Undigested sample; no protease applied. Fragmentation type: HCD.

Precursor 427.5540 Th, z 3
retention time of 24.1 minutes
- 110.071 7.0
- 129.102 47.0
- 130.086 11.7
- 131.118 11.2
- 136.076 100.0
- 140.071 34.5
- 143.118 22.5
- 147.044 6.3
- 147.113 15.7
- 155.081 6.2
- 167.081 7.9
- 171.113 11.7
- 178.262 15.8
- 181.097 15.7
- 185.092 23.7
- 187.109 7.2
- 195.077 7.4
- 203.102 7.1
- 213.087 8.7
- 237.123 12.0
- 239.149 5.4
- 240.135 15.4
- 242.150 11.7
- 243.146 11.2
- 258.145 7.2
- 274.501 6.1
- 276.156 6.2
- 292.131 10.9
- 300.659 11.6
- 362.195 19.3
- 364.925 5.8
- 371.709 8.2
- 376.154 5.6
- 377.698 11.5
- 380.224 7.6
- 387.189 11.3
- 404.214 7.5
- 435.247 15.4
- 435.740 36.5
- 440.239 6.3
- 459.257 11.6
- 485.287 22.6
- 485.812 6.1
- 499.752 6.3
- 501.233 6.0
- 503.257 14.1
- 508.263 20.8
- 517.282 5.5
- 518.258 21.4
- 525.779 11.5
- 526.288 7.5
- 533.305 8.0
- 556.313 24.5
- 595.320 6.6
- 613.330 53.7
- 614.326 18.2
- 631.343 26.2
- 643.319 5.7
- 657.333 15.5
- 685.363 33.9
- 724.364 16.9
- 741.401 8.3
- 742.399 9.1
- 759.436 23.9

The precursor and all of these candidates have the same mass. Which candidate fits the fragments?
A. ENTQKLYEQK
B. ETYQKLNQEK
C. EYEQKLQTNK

ETYQKLNQEK, labeled B. The counts of b and y ions that match are 2 for A, 9 for B and 1 for C.

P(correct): 0.99
Matched peaks:
mz,ion
147.113,y1
276.156,y2
404.214,y3
518.258,y4
631.343,y5
759.436,y6
380.224,y6++
525.779,y8++
503.257,b8++
129.102,y1-H2O
130.086,y1-NH3
258.145,y2-H2O
387.189,y3-NH3
501.233,y4-NH3
613.330,y5-H2O
371.709,y6-NH3++
435.247,y7-H2O++
435.740,y7-NH3++
213.087,b2-H2O
376.154,b3-H2O
203.102,a2
292.131,internal YQ
533.305,internal YQKL
136.076,Y immonium